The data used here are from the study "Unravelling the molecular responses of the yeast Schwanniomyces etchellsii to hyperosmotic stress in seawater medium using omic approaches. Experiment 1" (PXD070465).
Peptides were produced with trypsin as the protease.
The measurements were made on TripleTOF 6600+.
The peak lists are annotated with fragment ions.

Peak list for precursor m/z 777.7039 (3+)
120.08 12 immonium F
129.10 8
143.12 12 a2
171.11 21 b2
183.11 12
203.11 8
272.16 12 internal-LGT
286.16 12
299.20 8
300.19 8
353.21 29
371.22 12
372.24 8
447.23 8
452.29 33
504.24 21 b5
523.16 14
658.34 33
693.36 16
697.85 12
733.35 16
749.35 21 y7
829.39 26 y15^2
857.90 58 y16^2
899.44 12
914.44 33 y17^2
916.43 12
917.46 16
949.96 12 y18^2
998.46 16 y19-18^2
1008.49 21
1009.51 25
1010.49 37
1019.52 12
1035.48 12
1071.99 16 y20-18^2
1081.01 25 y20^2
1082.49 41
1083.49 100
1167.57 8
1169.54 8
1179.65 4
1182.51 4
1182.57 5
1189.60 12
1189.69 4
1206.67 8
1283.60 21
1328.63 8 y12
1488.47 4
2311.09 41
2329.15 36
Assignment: AVFDALGTPMSNKYSEGYPGAR
Probability: 90%
Competing matches: none
Monoisotopic mass: 2330.1001 Da | Precursor error: -4.4 ppm | Intensity explained: 30% | Backbone bonds with an ion: 7 of 21 | Measured neutral mass: 2330.090 Da